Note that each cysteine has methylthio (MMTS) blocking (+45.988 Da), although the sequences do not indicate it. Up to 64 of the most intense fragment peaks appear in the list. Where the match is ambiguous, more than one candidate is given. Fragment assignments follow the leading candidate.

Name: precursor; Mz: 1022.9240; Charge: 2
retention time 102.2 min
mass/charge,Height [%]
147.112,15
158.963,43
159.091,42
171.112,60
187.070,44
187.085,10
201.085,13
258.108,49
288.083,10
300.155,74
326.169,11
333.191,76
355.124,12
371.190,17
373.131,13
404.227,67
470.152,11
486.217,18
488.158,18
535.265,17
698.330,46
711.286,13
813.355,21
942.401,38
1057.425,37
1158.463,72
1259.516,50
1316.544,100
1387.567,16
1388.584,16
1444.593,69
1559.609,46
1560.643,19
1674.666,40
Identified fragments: 147.112: y1, 159.091: W immonium, 171.112: b2, 187.070: internal-GE, 201.085: internal-EA, 258.108: internal-GEA, 288.083: internal-DDG, 300.155: b3, 333.191: y2, 371.190: b4, 373.131: internal-GEAD, 404.227: y3, 486.217: b5, 535.265: y4, 698.330: y5, 711.286: b8-H2O, 813.355: y6, 942.401: y7, 1057.425: y8, 1158.463: y9, 1259.516: y10, 1316.544: y11, 1387.567: y12, 1444.593: y13, 1559.609: y14, 1674.666: y15
Leading candidate: LGEADDGAGTTDEDYMAWK (prob. 0.99)
Elemental formula: C86H125N21O35S
Calculated monoisotopic mass: 2043.8368 Da
Backbone bonds with an ion: 17 of 18
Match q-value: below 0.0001
Species: Saccharomyces cerevisiae
Observed mass: 2043.833 Da

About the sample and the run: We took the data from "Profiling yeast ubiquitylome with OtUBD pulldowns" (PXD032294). The sample was taken from Saccharomyces cerevisiae. The sample: material: whole cell lysate, affinity pulldown eluate; medium: YPD; time: mid-exponential phase. Digest: trypsin. Acquired on Q Exactive.